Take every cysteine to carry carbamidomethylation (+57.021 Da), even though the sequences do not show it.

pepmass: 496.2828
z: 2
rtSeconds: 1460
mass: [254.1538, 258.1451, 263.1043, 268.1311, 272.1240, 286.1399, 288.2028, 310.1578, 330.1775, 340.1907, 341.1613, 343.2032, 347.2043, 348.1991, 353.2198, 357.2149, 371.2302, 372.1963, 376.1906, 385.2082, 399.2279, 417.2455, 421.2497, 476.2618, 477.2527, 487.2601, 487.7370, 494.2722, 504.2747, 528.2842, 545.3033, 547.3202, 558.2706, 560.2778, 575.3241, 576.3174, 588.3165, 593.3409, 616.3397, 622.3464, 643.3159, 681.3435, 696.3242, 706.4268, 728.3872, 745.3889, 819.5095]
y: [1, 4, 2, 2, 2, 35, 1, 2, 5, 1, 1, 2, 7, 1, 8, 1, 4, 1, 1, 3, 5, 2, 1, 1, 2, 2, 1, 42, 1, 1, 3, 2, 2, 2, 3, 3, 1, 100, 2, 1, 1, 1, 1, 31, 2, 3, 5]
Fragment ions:
- 593.3409: y5
- 494.2722: y4
- 286.1399: b3
- 706.4268: y6
- 347.2043: y3
- 819.5095: y7
- 399.2279: b4
- 330.1775: y3-NH3
- 371.2302: a4
- 258.1451: a3
- 576.3174: y5-NH3
- 268.1311: b3-H2O
- 476.2618: y4-H2O
Proposed sequence: GDLIVFTAR - firm
Modifications: none
Mass error: +1.2 ppm
Bonds covered: 5 of 8
Precursor neutral mass: 990.551 Da
Order not fixed by the main ion series: G1-D2, T7-R9

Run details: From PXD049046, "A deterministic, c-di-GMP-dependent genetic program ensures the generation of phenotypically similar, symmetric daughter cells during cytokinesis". Sample organism: Myxococcus xanthus. The sample: material: cells; treatment: biotin 100 µM and cephalexin 35 µg/ml; time: 4 h; medium: 1% CTT liquid medium; extract: streptavidin enrichment of biotinylated proteins, on-bead tryptic digest. The protease here was trypsin. Instrument and fragmentation method: Orbitrap Exploris 480, HCD.